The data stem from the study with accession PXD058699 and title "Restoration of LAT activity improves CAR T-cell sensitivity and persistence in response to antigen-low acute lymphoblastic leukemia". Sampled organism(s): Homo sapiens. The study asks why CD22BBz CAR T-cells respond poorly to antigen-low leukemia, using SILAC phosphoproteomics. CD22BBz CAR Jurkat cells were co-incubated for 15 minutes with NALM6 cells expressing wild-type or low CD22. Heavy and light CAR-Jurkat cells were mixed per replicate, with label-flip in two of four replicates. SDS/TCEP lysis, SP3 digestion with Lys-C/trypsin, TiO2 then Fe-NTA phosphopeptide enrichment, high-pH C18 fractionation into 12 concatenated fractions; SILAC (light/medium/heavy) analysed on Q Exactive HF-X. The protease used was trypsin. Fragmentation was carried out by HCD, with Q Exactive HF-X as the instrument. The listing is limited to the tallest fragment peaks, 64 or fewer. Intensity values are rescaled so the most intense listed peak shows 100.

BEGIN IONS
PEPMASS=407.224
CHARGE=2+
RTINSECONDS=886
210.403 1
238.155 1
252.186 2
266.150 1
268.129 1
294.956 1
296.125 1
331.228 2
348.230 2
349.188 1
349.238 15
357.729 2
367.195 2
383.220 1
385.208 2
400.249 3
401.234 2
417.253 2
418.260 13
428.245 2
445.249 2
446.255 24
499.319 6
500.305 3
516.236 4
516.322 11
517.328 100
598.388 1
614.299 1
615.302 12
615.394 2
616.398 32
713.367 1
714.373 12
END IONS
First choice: VVVS[+79.9663]PTK[+4.0251]
Confidence in the match: confident, 99%
PTMs: phosphorylation on S4 and a SILAC label on K7
Molecular formula: C33H57[2H]4N8O13P
Cleavages seen: 5 of 6
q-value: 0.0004
Protein: Nucleolin (NCL, P19338)
Position in protein: 64-70
Organism: Homo sapiens
Assigned peaks: y2 = 252.19, y3 = 349.24, y4 = 516.24, y5 = 615.30, y6 = 714.37, y3-H2O = 331.23, y4-H3PO4 = 418.26, y5-H3PO4 = 517.33, y6-H3PO4 = 616.40